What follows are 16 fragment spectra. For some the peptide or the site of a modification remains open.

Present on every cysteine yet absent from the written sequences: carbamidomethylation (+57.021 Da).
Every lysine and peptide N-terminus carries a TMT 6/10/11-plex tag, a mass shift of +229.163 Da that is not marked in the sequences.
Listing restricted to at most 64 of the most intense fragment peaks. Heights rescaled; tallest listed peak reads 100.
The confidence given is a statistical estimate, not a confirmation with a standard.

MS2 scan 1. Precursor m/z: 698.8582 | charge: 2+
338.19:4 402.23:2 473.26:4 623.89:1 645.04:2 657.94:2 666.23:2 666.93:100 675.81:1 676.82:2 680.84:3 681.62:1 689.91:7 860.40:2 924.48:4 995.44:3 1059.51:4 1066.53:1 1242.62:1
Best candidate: TAAPGGM[Oxidation]VEYR
Reliability: 0.75
Could also be: TAAP[Oxidation]GGMVEYR, probability 0.05
Peak assignments (first sequence):
689.91 → precursor-H2O++
473.26 → b3
1059.51 → b9
924.48 → y8
338.19 → y2
995.44 → y9
402.23 → b2

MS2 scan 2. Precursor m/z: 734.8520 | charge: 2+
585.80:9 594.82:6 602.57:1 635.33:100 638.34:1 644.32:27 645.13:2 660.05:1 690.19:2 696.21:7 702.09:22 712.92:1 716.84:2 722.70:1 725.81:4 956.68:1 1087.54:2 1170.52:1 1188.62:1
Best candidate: ADVEQDAETVY
Reliability: 0.85
Peak assignments:
644.32 → b4
725.81 → precursor-H2O++
1087.54 → b8
645.13 → b4 isotope
1188.62 → b9

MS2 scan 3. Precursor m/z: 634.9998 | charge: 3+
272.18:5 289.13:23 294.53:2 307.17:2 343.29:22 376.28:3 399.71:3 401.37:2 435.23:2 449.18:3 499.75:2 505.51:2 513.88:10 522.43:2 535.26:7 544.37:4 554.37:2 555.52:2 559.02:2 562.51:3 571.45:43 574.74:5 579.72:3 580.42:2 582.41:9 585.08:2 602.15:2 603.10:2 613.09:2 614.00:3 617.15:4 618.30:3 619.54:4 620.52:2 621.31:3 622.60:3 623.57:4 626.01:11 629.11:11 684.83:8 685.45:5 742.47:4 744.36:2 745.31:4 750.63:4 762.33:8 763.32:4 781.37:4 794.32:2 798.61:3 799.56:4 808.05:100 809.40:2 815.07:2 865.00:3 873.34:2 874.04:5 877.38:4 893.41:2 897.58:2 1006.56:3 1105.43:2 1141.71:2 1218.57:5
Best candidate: IRADIVEN[Deamidated]QVMDNR
Reliability: 0.99
Peak assignments:
808.05 → b12++
571.45 → b8++
289.13 → y2
343.29 → b1
629.11 → precursor-H2O+++
513.88 → b7++
762.33 → y6
684.83 → b10++
535.26 → y4
272.18 → y2-NH3
1218.57 → y10
685.45 → b4
750.63 → b11++
745.31 → y6-NH3
763.32 → y6 isotope
877.38 → y7
399.71 → b5++
865.00 → b13++
798.61 → b5
1006.56 → y8
897.58 → b6
1141.71 → b8

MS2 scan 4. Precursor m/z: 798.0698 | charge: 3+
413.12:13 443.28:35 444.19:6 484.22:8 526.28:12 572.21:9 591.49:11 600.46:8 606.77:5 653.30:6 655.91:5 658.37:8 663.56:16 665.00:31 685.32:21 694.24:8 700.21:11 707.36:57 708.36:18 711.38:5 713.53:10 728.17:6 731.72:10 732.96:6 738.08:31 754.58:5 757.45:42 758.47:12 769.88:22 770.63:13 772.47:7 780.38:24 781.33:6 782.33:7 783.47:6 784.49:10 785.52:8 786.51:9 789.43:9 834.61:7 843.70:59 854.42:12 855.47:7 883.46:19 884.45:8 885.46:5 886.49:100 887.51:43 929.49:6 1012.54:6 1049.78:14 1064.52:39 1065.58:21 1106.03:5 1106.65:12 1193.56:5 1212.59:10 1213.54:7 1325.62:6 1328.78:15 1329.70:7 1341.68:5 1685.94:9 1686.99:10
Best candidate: LDVTVEPSEEPLFPADELY
Reliability: 0.90
Peak assignments:
886.49 → b6
843.70 → b13++
707.36 → y6
887.51 → b6 isotope
757.45 → b5
1064.52 → y9
665.00 → b10++
769.88 → b12++
1065.58 → y9 isotope
883.46 → b14-H2O++ or b14-NH3++
708.36 → y6 isotope
1328.78 → b10
1049.78 → b17++
854.42 → y7
758.47 → b5 isotope
591.49 → b9-H2O++
713.53 → b11++
1686.99 → b13 isotope
1685.94 → b13
658.37 → b4
600.46 → b9++
834.61 → b13-H2O++
855.47 → y7 isotope
1329.70 → b10 isotope
1106.03 → b18++
1193.56 → y10
655.91 → b10-H2O++

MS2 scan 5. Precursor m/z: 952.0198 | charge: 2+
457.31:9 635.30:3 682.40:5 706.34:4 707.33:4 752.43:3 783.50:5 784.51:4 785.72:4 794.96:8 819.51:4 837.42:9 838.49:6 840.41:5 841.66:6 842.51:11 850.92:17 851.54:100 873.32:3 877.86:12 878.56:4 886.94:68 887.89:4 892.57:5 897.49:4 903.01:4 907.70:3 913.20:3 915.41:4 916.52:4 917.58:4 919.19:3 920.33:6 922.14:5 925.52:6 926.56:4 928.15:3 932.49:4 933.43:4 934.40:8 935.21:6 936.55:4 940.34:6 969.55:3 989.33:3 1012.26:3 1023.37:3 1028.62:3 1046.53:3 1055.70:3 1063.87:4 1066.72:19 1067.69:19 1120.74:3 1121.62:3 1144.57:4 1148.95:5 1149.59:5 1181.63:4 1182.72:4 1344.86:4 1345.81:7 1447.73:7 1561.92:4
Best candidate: LNPQTGLIDYDQLAL
Reliability: 0.90
Peak assignments:
1066.72 → b8
457.31 → b2
837.42 → y7
838.49 → y7 isotope
682.40 → b4
783.50 → b5
840.41 → b6
1344.86 → b10
932.49 → y8-H2O
1181.63 → b9
936.55 → b7-NH3
1182.72 → b9 isotope
1120.74 → y10
1046.53 → y9-NH3

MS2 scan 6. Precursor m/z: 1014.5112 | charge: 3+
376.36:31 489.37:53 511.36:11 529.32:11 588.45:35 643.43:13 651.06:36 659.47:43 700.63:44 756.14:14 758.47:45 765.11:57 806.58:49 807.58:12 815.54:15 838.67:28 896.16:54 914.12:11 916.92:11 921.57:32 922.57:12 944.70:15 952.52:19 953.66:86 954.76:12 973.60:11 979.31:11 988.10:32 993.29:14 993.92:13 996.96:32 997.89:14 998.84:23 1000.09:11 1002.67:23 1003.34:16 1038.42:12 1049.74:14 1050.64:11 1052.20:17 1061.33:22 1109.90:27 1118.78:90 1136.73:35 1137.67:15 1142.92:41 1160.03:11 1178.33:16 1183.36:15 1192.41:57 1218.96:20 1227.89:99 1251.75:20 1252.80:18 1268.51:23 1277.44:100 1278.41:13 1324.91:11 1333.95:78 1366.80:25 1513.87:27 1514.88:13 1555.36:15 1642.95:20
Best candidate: SIVNN[Deamidated]GHSFNVEFDDSQDFAVLK
Reliability: 0.95
Peak assignments:
1277.44 → b21++
1227.89 → b20++
1118.78 → b18++
953.66 → b15++
1333.95 → b22++
1192.41 → b19++
765.11 → b12++
896.16 → b14++
489.37 → y2
806.58 → y5
758.47 → b5
700.63 → b11++
659.47 → y4
1142.92 → y18++
651.06 → b10++
1136.73 → y8
588.45 → y3
996.96 → b16++
921.57 → y6
988.10 → b16-H2O++
376.36 → y1
838.67 → b13++ or y20+++
1513.87 → y11
1366.80 → y10
1061.33 → b17++
1642.95 → y12
1251.75 → y9
952.52 → b7
1252.80 → y9 isotope
1052.20 → b17-H2O++
944.70 → b15-H2O++
815.54 → b6
1137.67 → y8 isotope
1049.74 → y7
756.14 → b12-H2O++ or y18-H2O+++
643.43 → b4
1514.88 → y11 isotope
807.58 → y5 isotope
922.57 → y6 isotope
1050.64 → y7 isotope
1324.91 → b22-H2O++
529.32 → b3
511.36 → b3-H2O

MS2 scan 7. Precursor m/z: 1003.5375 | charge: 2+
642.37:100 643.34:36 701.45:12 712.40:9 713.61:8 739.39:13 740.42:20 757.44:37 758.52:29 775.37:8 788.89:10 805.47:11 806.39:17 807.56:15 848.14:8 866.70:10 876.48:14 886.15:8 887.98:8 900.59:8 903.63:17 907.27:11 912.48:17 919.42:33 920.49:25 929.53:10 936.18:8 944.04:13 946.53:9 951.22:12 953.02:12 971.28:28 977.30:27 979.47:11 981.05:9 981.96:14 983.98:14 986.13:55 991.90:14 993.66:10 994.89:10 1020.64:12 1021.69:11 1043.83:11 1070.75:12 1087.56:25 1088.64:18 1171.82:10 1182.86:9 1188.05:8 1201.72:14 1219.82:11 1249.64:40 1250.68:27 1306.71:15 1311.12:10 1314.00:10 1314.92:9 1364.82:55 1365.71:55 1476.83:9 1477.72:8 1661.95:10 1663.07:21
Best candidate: DGQYLLTGGDN[Deamidated]GVVIVR
Reliability: 0.98
Peak assignments:
642.37 → y6
1365.71 → b11 isotope
1364.82 → b11
1249.64 → b10
757.44 → y7
643.34 → y6 isotope
919.42 → b6
1250.68 → b10 isotope
1087.56 → y11
740.42 → y7-NH3
1088.64 → y11 isotope
912.48 → y9-NH3
806.39 → b5
739.39 → y7-H2O
1020.64 → b7
1661.95 → y16
929.53 → y9
1476.83 → y14
1477.72 → y14 isotope

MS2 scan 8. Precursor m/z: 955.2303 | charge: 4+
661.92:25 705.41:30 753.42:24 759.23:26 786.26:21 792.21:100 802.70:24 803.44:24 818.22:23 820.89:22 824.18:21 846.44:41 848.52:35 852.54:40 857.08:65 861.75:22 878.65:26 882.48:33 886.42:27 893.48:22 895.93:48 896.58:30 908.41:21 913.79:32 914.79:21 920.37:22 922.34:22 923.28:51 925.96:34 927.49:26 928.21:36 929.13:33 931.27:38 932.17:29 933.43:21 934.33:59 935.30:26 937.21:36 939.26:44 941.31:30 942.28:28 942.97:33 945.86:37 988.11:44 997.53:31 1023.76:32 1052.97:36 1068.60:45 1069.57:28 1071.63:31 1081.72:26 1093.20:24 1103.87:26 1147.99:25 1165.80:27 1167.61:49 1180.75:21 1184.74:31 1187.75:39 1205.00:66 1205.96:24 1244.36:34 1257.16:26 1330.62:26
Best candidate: DGVFSESSFHSPQGVAIADNVIYVADTENHLIR isolated at M+1
Reliability: 0.99
Peak assignments:
1205.00 → y22++
1167.61 → y10
895.93 → b15++
1068.60 → y9
988.11 → b17++
846.44 → b14++ or b6-H2O
1187.75 → b21++
1244.36 → b22++
882.48 → y7
1023.76 → b18++
997.53 → y8
705.41 → b11++
1069.57 → y9 isotope
886.42 → y15++
927.49 → y25+++
1330.62 → y11
661.92 → b10++
818.22 → b13++
922.34 → y16++ or b16-H2O++
933.43 → b7-H2O

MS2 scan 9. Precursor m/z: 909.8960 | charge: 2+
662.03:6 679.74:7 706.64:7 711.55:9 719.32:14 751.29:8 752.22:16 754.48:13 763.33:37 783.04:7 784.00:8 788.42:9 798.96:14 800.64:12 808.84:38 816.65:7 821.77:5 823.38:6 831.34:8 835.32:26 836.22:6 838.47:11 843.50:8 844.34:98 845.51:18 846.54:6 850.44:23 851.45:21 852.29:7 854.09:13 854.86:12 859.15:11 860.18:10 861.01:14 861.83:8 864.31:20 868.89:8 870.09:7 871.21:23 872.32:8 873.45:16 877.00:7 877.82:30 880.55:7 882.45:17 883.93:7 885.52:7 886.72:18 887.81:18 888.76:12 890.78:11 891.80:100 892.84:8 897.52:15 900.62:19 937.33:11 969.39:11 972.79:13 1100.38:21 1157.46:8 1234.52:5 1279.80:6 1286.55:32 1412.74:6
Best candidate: SSDSDESYGEGCIAL
Reliability: 0.80
Peak assignments:
1286.55 → b10
850.44 → b6
1100.38 → b8
882.45 → y8
719.32 → y7
937.33 → b7
969.39 → y9
1157.46 → b9

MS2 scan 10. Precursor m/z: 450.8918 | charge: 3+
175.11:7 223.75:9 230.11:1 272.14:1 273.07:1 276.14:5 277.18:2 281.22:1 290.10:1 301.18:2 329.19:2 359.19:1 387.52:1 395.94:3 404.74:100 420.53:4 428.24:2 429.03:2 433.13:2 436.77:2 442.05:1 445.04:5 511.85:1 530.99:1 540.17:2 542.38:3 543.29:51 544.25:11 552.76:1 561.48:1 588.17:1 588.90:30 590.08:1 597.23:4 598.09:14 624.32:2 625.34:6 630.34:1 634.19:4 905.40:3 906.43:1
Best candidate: VVDSCDRDR
Reliability: 0.99
Peak assignments:
404.74 → y6++
543.29 → b3
588.90 → b8++
544.25 → b3 isotope
223.75 → y3++
175.11 → y1
905.40 → b6
329.19 → b1
630.34 → b4
906.43 → b6 isotope

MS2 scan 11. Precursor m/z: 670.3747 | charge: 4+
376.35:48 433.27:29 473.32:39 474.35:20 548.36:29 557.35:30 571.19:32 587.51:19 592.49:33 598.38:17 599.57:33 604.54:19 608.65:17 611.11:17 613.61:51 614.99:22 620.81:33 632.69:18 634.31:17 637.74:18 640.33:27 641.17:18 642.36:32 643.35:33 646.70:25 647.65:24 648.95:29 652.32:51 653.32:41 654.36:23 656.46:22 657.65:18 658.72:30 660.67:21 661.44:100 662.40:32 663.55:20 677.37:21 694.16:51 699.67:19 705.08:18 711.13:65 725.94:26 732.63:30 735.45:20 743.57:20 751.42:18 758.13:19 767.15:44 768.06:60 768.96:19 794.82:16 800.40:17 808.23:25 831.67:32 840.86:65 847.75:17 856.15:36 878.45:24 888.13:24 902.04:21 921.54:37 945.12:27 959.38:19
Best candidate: GHLDNISNNLLIGAINIEN[Deamidated]GK
Reliability: 0.98
Peak assignments:
711.13 → b11++
652.32 → b4
376.35 → y1
831.67 → b14++
433.27 → y2
548.36 → y3
945.12 → b16++
888.13 → b15++
677.37 → y4
634.31 → b4-H2O

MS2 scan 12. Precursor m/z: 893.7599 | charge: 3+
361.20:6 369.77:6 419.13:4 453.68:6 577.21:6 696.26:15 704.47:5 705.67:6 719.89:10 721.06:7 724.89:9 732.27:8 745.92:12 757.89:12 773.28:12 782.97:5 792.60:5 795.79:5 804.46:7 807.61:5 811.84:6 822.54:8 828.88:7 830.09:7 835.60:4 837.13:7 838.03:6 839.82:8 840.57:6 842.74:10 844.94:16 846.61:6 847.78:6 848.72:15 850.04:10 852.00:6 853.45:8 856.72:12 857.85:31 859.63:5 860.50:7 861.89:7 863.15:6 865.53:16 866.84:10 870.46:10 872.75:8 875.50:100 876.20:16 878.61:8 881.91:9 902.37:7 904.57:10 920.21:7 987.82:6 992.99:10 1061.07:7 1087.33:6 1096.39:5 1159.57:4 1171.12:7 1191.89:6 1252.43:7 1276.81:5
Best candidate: QAATHVSLDQEYDAESSQQWR isolated at M+1
Reliability: 0.25
Peak assignments:
773.28 → y6-H2O
902.37 → y7-H2O
361.20 → y2
704.47 → y5
1159.57 → b19++

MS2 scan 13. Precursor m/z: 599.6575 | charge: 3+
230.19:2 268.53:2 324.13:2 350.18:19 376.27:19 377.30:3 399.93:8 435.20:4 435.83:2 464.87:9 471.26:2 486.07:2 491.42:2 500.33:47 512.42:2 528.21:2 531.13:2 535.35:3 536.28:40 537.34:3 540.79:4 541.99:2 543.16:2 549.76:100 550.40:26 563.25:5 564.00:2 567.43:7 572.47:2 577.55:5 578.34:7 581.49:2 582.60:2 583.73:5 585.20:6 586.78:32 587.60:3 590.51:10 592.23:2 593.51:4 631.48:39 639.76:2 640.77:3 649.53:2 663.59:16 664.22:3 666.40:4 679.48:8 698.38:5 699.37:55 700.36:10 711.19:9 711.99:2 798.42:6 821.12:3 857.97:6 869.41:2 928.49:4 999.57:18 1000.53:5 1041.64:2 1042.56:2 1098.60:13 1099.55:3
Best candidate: LVNAN[Deamidated]GEAVYCK
Reliability: 0.55
Could also be: LVN[Deamidated]ANGEAVYCK, probability 0.45
Peak assignments (first sequence):
549.76 → b9++
699.37 → y3
536.28 → y2
631.48 → b10++
350.18 → y3++
376.27 → y1
999.57 → b8
1098.60 → b9
700.36 → y3 isotope
711.19 → b11++
464.87 → b7++
798.42 → y4
1000.53 → b8 isotope
928.49 → b7
435.20 → y5++
1099.55 → b9 isotope
537.34 → y2 isotope
377.30 → y1 isotope
869.41 → y5

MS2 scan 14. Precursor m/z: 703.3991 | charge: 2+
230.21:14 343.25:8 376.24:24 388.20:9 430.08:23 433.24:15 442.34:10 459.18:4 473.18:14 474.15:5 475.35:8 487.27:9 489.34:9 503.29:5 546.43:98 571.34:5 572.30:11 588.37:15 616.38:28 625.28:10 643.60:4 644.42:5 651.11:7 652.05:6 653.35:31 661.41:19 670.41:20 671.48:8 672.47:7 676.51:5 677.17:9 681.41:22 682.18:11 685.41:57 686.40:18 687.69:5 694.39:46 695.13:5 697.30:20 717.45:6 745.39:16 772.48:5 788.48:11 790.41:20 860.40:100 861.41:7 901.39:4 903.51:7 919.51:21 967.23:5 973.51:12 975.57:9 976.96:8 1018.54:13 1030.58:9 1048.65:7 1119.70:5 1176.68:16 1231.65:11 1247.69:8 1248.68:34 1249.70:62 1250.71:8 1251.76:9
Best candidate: GTVEEDLGK
Reliability: 0.99
Peak assignments:
860.40 → b6
546.43 → y3
694.39 → precursor-H2O++
616.38 → b4
376.24 → y1
919.51 → y6
790.41 → y5
661.41 → y4
745.39 → b5
433.24 → y2
588.37 → a4
1018.54 → y7
973.51 → b7
1030.58 → b8
388.20 → b2
487.27 → b3
861.41 → b6 isotope
717.45 → a5
1119.70 → y8
644.42 → y4-NH3
772.48 → y5-H2O
901.39 → y6-H2O
459.18 → a3

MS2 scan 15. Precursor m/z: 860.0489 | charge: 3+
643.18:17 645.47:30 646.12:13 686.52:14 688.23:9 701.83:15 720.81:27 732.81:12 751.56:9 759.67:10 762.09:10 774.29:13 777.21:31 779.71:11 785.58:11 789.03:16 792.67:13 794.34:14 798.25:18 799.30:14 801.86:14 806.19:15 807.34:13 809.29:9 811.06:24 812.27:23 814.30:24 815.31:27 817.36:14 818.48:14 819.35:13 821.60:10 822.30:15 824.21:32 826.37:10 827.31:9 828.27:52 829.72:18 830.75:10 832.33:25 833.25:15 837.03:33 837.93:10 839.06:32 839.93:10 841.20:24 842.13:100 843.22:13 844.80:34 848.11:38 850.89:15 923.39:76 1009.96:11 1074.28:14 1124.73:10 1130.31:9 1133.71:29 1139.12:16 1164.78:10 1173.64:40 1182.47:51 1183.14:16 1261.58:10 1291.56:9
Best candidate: ETQS[Phospho]PAPLQNSSGDPAEEESPV
Reliability: 0.45
Peak assignments:
923.39 → b6
1182.47 → b20++
1173.64 → b20-H2O++
1133.71 → b20-H3PO4++ or b8
1139.12 → b19++
1009.96 → b17++
1261.58 → b9

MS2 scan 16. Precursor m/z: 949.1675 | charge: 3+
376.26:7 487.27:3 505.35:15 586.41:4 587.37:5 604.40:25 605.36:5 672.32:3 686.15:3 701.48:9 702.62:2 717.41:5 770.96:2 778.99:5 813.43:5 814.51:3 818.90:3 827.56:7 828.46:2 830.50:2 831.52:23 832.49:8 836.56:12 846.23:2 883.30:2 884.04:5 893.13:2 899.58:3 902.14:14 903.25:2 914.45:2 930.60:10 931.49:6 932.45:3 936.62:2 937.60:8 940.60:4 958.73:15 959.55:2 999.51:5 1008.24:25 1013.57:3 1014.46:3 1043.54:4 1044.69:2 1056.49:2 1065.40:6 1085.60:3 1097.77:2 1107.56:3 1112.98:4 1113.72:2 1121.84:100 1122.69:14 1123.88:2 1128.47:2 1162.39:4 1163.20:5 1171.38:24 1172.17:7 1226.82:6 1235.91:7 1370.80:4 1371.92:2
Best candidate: LLMNPTNDGGQWDMLVNIVEK
Reliability: 0.99
Peak assignments:
1121.84 → b18++
604.40 → y3
1008.24 → b16++
1171.38 → b19++
831.52 → y5
958.73 → b15++
505.35 → y2
902.14 → b14++
836.56 → b13++
930.60 → y6
701.48 → b4
832.49 → y5 isotope
376.26 → y1
931.49 → y6 isotope
778.99 → b12++
717.41 → y4
605.36 → y3 isotope
1370.80 → b11
586.41 → y3-H2O
1013.57 → b7
899.58 → b6
1014.46 → b7 isotope
1371.92 → b11 isotope
702.62 → b4 isotope

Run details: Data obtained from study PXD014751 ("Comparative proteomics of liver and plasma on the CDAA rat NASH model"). The sample originates from Rattus norvegicus. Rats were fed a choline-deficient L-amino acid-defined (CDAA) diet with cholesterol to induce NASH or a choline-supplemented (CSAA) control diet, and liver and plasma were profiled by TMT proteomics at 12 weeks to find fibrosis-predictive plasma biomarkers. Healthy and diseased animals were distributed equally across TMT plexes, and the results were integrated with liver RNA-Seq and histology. Protein cleavage by trypsin. MS instrument: Orbitrap Fusion Lumos | fragmentation: CID. MS2 resolution: low (0.5 m/z tolerance).